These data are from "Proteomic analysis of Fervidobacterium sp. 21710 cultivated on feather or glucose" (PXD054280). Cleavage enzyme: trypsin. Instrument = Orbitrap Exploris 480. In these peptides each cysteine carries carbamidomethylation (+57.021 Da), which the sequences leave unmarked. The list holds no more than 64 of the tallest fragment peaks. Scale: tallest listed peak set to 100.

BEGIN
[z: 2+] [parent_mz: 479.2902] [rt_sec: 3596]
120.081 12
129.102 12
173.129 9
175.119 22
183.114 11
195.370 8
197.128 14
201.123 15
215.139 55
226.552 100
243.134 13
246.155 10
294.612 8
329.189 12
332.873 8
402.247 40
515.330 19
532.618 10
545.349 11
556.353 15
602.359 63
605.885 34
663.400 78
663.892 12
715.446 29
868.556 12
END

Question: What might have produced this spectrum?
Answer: ELLSLGVAR
P(correct): 99%

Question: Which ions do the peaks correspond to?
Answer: 175.119 -> y1, 215.139 -> a2, 243.134 -> b2, 246.155 -> y2, 402.247 -> y4, 515.330 -> y5, 602.359 -> y6, 715.446 -> y7

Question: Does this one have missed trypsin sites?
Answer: No missed sites.

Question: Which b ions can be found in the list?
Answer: b2.

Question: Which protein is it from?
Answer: Flavin-dependent thymidylate synthase (thyX, A0A7V4KEN9, Fervidobacterium pennivorans), residues 163 to 171.

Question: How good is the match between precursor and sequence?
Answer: Against the calculated m/z of 479.2900, the error is +0.4 ppm.